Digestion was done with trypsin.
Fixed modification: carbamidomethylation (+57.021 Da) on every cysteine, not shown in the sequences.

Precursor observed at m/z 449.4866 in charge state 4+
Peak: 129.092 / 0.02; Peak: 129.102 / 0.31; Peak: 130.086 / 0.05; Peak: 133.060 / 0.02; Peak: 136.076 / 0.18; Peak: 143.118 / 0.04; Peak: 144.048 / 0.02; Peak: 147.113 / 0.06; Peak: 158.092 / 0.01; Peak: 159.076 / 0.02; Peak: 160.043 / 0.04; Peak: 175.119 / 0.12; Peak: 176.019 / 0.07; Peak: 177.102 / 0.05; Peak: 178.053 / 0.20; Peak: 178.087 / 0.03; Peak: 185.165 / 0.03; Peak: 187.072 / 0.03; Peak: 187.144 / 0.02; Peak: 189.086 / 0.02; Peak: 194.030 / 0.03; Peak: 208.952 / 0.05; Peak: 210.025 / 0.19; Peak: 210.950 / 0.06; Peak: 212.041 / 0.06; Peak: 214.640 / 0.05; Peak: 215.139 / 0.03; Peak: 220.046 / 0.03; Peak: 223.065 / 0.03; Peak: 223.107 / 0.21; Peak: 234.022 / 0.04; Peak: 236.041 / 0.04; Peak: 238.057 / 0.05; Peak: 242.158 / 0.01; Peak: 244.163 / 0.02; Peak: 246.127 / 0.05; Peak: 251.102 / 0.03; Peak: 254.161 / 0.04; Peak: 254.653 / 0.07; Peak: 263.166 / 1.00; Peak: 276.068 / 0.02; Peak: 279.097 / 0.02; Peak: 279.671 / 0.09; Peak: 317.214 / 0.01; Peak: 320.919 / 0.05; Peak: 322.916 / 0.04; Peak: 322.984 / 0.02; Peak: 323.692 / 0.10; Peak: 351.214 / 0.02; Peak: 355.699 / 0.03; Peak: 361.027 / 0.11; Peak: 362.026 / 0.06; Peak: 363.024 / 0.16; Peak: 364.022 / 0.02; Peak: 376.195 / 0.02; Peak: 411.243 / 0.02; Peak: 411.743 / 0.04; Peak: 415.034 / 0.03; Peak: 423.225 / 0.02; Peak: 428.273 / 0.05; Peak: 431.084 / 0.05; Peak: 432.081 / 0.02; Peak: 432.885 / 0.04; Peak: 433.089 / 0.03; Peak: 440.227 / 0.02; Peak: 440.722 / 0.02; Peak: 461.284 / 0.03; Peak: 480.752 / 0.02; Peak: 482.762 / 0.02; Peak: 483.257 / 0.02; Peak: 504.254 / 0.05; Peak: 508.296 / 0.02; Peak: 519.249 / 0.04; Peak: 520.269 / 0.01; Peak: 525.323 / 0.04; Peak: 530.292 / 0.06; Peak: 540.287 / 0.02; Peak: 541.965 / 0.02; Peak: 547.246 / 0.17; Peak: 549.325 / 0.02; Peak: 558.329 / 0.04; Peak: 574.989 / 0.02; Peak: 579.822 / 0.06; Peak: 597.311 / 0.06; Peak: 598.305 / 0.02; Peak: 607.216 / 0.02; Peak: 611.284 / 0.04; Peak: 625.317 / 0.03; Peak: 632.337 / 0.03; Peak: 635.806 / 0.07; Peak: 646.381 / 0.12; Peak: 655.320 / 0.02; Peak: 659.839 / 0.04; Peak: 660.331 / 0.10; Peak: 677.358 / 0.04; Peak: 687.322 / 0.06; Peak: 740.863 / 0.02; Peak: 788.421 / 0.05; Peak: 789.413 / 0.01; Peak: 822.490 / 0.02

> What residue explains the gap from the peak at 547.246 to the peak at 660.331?
Observed 113.085, residue mass 113.084, matched to leucine or isoleucine (L/I).

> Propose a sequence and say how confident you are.
SSRSEIKGFYDPPRR
Probability: 99%

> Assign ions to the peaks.
136.076: immonium Y | 158.092: y1-NH3 | 175.119: y1 | 214.640: y3++ | 254.653: y4-NH3++ | 263.166: y4++ | 351.214: int. PPR | 411.243: y3-NH3 | 423.225: b8++ | 428.273: y3 | 504.254: y8++ | 508.296: y4-NH3 | 519.249: a5 | 525.323: y4 | 547.246: b5 | 632.337: a6 | 635.806: b11++ | 660.331: b6 | 788.421: b7

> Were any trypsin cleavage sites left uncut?
3 left uncut: after R3, K7 and R14.

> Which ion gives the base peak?
mz=263.166; ion=y4++; description=the last 4 residues (PPRR), charge 2+

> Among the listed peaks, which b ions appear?
b5, b6, b7, b8 and b11.

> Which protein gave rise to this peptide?
Heterogeneous nuclear ribonucleoprotein H3 (HNRNPH3, P31942), residues 91 to 105.